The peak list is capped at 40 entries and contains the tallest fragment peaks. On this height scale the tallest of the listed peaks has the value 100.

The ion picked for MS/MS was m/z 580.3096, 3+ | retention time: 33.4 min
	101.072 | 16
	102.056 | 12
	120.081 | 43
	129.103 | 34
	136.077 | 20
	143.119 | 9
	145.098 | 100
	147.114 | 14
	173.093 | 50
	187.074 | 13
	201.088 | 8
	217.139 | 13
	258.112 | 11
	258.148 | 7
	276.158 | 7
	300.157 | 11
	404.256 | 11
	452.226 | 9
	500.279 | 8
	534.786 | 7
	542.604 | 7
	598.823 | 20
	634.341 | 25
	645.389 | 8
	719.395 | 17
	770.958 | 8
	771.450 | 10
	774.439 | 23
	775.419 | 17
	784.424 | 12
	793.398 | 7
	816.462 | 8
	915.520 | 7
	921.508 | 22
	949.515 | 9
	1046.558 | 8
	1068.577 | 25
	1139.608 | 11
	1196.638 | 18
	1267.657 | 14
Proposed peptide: TAEGLAGAFFEQIKEK
Assignment confidence: 0.99
Modified residues: none
Calculated mass: 1737.8938 Da
Precursor mass error: +7.6 ppm
Intensity explained: 78%
Bond coverage: 12 of 15
Protein match: Phosphate acyltransferase (plsX, A0A8S0X0R7)
Species: Acididesulfobacillus acetoxydans
Precursor neutral mass: 1737.907 Da
Order not shown by the fragments: T1-A2, G4-L5, Q12-I13
Explained peaks: 147.11 y(1), 276.16 y(2), 404.26 y(3), 645.39 y(5), 774.44 y(6), 921.51 y(7), 1068.58 y(8), 534.79 y(8)^2, 1139.61 y(9), 1196.64 y(10), 598.82 y(10)^2, 1267.66 y(11), 634.34 y(11)^2, 719.40 y(13)^2, 173.09 b(2), 129.10 y(1)-H2O, 258.15 y(2)-H2O, 145.10 a(2), 187.07 int. EG, 201.09 int. AE, 258.11 int. EQ, 300.16 int. EGL, 101.07 Imm-Q, 102.06 Imm-E, 120.08 Imm-F

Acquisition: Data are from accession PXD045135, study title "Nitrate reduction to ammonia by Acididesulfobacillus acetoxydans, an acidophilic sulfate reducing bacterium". Source organism: Acididesulfobacillus acetoxydans. Conditions of this sample: strain: DSM 29876; material: cells; medium: anoxic basal medium with glycerol and yeast extract; time: mid-exponential phase; treatment: nitrate as electron acceptor (20 mM nitrate). Proteins were subjected to digestion with trypsin. Precursors were fragmented using HCD; instrument: Orbitrap Exploris 480.